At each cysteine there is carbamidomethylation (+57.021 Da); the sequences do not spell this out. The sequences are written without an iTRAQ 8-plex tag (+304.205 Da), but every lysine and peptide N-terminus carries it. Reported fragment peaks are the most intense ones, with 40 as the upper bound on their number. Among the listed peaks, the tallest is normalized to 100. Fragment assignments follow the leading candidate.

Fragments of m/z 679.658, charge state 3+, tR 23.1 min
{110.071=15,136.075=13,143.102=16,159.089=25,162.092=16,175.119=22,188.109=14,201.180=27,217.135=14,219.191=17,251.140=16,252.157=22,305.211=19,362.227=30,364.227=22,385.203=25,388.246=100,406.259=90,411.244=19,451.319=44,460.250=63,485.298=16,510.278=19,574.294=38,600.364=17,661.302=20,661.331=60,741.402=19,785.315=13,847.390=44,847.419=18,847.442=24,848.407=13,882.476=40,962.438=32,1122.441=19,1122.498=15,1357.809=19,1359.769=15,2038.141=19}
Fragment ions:
175.119: y1
460.250: y4
574.294: y5
661.331: y6
847.419: y7
962.438: y8
406.259: b1
600.364: b3
485.298: b2-H2O
159.089: Imm-W
305.211: cleaved tag
Leading candidate: TPPPFACDWSNPSTR
Confidence: very high
Mods: only the fixed ones
Elemental formula: C83[13C]7H133N24[15N]O27S
Bond coverage: 8 of 14
Cleavage: one end was not made by the enzyme
Residues the ladder does not order: P4-C7, P12-T14

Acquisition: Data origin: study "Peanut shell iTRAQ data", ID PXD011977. The material is from Arachis hypogaea. Recorded for this sample: run type: fraction series; material: shell; extract: high-pH reversed-phase peptide fraction; itraq channels: mixed treatment conditions. The peptides come from proteins digested with trypsin. Note that the instrument was TripleTOF 5600.